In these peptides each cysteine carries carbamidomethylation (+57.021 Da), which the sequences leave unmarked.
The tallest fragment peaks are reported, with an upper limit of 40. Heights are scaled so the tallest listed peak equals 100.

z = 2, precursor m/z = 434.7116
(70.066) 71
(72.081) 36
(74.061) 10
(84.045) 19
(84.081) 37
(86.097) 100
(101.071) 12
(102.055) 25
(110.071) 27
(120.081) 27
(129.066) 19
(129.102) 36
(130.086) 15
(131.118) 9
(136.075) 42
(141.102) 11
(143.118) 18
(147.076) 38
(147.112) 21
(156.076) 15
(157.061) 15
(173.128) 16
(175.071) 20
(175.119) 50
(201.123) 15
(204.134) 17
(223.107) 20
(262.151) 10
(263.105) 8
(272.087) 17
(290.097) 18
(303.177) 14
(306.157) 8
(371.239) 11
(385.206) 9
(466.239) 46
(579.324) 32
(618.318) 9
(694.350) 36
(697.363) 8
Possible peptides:
1. SSDLYQR - 0.99
Chemical formula: C36H57N11O14; Calculated mass: 867.4086 Da; Intensity explained: 48%; Source protein: Syntaxin-binding protein 5-like (Stxbp5l, Q5DQR4); Protein's organism: Mus musculus; Neutral mass: 867.409 Da; Order not shown by the fragments: none
Matched peaks:
84.045,imm(Q-17)
86.097,imm(L/I)
101.071,imm(Q)
136.075,imm(Y)
147.076,a2
157.061,b2-18
175.071,b2
175.119,y1
272.087,b3-18
290.097,b3
303.177,y2
466.239,y3
579.324,y4
694.350,y5

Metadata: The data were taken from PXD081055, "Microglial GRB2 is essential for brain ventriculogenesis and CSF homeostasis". The origin of the sample is Mus musculus. Sample details: material: whole brain; genotype: microglia-specific Grb2 knockout (Cx3cr1-Cre Grb2 fl/fl); health: hydrocephalus. Digestion of the proteins employed trypsin. The instrument was Q Exactive Plus, and the fragmentation method was HCD.